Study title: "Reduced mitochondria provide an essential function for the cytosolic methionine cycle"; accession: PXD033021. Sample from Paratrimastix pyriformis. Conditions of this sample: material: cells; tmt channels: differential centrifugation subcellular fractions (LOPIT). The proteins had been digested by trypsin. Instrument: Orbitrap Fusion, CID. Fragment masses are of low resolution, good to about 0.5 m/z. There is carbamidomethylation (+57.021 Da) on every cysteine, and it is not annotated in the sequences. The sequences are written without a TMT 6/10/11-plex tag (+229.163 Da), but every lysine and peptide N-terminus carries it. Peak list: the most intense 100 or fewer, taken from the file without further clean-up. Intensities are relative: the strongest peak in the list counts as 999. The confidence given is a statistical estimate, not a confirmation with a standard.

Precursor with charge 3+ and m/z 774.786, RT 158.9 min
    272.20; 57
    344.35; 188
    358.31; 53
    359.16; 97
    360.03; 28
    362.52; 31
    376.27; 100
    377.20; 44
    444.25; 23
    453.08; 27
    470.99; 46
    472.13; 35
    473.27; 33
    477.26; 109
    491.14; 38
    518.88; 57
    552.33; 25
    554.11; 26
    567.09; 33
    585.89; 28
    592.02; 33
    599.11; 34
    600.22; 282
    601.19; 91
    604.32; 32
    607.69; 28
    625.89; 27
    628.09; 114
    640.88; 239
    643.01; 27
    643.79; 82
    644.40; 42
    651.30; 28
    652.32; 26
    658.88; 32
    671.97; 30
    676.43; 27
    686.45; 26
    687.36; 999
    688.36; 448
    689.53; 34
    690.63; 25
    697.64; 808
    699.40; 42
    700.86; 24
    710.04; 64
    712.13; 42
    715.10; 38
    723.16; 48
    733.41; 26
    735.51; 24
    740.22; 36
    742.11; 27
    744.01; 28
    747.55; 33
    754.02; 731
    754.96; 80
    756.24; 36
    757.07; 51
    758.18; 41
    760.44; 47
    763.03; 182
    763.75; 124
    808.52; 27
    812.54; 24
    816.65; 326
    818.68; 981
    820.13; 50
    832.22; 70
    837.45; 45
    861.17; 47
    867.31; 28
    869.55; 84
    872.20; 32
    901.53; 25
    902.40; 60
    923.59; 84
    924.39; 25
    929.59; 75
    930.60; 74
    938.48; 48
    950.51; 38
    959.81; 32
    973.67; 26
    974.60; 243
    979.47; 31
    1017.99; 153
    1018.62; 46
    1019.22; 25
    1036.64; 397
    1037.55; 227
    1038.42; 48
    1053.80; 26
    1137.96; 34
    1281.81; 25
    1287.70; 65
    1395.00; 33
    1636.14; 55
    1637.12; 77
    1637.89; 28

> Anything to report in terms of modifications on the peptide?
No modifications to list.

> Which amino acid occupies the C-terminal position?
That is lysine (K).

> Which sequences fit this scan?
AVEGSSYLPFLLEPITK
Chance of being right: 0.99

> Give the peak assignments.
344.35 = y4²⁺; 358.31 = y1-H2O; 359.16 = y1-NH3; 360.03 = y1-NH3+i; 376.27 = y1; 477.26 = y2; 640.88 = b10²⁺; 643.79 = y9²⁺; 687.36 = y4; 688.36 = y4+i; 697.64 = b11²⁺; 754.02 = b12²⁺; 760.44 = b6; 816.65 = y5; 818.68 = b13²⁺; 923.59 = b7 or b15²⁺; 929.59 = y6; 1036.64 = b8; 1037.55 = b8+i

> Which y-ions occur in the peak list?
y1, y2, y4, y5, y6 and y9.

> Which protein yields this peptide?
Uncharacterized protein (PAPYR_2444, A0ABQ8UQE4), residues 1798 to 1814.